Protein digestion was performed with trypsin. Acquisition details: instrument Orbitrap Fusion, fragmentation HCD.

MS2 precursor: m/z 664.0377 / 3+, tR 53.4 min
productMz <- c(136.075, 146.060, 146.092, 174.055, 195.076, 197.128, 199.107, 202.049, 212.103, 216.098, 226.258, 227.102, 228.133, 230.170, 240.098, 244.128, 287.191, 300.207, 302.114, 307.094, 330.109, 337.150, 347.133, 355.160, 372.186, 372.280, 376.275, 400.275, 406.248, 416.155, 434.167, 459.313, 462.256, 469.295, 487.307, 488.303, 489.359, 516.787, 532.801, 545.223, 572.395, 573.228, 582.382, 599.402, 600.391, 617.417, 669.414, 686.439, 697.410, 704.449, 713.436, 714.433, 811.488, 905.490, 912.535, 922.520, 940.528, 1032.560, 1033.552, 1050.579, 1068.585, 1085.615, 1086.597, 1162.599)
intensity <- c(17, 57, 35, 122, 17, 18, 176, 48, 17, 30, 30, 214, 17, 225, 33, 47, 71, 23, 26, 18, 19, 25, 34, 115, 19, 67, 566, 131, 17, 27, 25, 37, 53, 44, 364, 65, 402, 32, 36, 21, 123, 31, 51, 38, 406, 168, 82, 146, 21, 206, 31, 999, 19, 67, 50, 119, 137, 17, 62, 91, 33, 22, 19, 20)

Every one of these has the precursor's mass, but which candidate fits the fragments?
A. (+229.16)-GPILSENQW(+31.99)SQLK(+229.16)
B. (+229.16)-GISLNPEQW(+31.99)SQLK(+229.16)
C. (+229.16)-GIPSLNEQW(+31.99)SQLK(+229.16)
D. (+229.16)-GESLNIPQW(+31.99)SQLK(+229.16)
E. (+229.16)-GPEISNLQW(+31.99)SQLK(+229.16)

Answer: B ((+229.16)-GISLNPEQW(+31.99)SQLK(+229.16)). Count of matched b and y ions: 9 for A, 14 for B, 11 for C, 9 for D and 9 for E.

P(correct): 90%
Peak assignments:
ion	m/z
int(PE-CO)	199.107
int(NP)	212.103
int(SQ)	216.098
int(PE)	227.102
int(LN)	228.133
cleaved tag	230.170
b1	287.191
int(PEQ-H2O)	337.150
int(QW(+31.99))	347.133
int(PEQ)	355.160
a2	372.280
y1	376.275
b2	400.275
int(QW(+31.99)S-H2O)	416.155
int(QW(+31.99)S)	434.167
a3	459.313
b3-H2O	469.295
b3	487.307
y2	489.359
y6-H2O++	516.787
a4	572.395
int(PEQW(+31.99))	573.228
b4-H2O	582.382
y3-H2O	599.402
b4	600.391
y3	617.417
y4-H2O	686.439
b5-NH3	697.410
y4	704.449
b5	714.433
b6	811.488
y5-NH3	905.490
a7	912.535
y5	922.520
b7	940.528
y6-H2O	1032.560
y6-NH3	1033.552
y6	1050.579
b8	1068.585
y7-NH3	1162.599